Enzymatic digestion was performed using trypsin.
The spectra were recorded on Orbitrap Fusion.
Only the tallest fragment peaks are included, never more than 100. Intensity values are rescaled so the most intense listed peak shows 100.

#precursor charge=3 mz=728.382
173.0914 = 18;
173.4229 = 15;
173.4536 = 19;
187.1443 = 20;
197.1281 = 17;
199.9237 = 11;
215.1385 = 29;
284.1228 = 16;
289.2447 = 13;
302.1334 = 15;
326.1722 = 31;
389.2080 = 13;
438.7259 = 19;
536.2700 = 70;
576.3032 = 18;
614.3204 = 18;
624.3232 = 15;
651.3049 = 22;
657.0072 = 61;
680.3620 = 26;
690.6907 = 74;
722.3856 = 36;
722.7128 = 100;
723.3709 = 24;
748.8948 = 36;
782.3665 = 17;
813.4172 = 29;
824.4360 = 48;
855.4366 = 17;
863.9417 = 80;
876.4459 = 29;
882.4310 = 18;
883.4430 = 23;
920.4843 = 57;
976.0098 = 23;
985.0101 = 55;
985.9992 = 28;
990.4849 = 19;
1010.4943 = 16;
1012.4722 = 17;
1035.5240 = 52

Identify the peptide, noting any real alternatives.
ITELTEHLKQNPKDHHSR
Match confidence: 0.99

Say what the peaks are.
| m/z | ion |
|---|---|
| 187.1443 | a2 |
| 197.1281 | b2-H2O |
| 215.1385 | b2 |
| 326.1722 | b3-H2O |
| 438.7259 | y7++ |
| 536.2700 | y4 |
| 651.3049 | y5 |
| 657.0072 | y16+++ |
| 680.3620 | y11++ |
| 690.6907 | y17+++ |
| 722.3856 | p-H2O+++ |
| 722.7128 | p-NH3+++ |
| 748.8948 | y12++ |
| 813.4172 | y13++ |
| 824.4360 | b14++ |
| 855.4366 | y14-NH3++ |
| 863.9417 | y14++ |
| 876.4459 | y7 |
| 920.4843 | y15++ |
| 976.0098 | y16-H2O++ |
| 985.0101 | y16++ |
| 990.4849 | y8 |
| 1035.5240 | y17++ |